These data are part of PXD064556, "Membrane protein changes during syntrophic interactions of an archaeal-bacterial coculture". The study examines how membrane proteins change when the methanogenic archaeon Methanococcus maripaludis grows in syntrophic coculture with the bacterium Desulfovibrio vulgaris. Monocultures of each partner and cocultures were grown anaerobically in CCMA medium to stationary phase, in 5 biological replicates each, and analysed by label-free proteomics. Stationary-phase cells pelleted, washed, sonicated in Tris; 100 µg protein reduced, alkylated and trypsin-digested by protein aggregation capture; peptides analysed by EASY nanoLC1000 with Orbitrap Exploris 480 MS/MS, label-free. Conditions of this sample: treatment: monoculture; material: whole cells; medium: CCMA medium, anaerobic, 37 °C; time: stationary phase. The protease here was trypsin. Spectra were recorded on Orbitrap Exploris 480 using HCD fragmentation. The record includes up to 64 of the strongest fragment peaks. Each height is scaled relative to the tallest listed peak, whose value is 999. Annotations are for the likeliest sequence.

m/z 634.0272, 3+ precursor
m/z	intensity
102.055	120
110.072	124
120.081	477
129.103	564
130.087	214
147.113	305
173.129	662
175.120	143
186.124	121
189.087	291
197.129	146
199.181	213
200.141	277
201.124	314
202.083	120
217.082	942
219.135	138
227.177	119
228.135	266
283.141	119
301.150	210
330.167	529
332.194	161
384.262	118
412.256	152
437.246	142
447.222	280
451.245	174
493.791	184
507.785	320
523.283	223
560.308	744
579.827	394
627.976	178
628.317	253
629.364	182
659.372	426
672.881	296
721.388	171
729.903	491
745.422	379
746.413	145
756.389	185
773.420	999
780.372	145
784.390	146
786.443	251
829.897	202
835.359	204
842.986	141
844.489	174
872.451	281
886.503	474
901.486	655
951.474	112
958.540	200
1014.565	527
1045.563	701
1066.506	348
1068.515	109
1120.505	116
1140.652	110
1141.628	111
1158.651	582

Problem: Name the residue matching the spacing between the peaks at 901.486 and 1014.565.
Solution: The interval measures 113.079 and matches leucine or isoleucine (L/I), residue mass 113.084.

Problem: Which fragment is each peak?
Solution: y1 +K (147.113) | y3 +NA (332.194) | y4 +D (447.222) | y5 +L (560.308) | y6 +V (659.372) | y7 +N (773.420) | y8 +L (886.503) | b8 (901.486) | b8++ (451.245) | b9 +I (1014.565) | b9++ (507.785) | y1-H2O (129.103) | y1-NH3 (130.087) | y2-H2O (200.141) | y2-NH3 (201.124) | y7-NH3 (756.389) | internal SLE (330.167) | imm. E (102.055) | imm. F (120.081)

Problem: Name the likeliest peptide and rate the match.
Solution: FPQKASLEILNVLDNAK
Assignment confidence: near certain, 99%
Competing matches: none

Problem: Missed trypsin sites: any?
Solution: 1 (after K4).

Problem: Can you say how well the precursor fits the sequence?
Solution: Theoretical m/z = 634.0228, thus error = +6.9 ppm.

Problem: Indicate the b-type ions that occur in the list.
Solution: b8 and b9.

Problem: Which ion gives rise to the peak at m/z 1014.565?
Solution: Peak m/z 1014.565 -> b9: the first 9 residues (FPQKASLEI), charge 1+.